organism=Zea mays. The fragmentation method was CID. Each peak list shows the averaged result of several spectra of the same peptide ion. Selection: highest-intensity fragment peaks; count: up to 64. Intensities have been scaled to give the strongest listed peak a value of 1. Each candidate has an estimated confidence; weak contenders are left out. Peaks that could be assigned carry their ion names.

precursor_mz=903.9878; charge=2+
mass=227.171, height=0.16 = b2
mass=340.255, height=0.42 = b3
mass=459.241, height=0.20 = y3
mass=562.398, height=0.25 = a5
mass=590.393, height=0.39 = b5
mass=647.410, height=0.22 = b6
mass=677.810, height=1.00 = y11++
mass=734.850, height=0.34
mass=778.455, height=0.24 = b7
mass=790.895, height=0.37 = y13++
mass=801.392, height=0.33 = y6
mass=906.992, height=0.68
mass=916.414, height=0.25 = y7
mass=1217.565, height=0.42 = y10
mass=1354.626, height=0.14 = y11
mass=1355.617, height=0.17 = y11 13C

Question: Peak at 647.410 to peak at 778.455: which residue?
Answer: Observed difference: 131.045. Matching residue: methionine (M). Residue mass: 131.040.

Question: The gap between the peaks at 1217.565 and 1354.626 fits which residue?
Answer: Delta = 137.061; match: histidine (H) (residue mass 137.059).

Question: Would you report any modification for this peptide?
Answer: No modification to report.

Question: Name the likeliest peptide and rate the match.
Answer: LLLIHGMIDENVHFR
Estimated confidence: secure

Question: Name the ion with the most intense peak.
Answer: Assignment for m/z 677.810: y11++, i.e. the last 11 residues (HGMIDENVHFR), charge 2+.

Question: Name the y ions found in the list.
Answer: y3, y6, y7, y10, y11 and y13.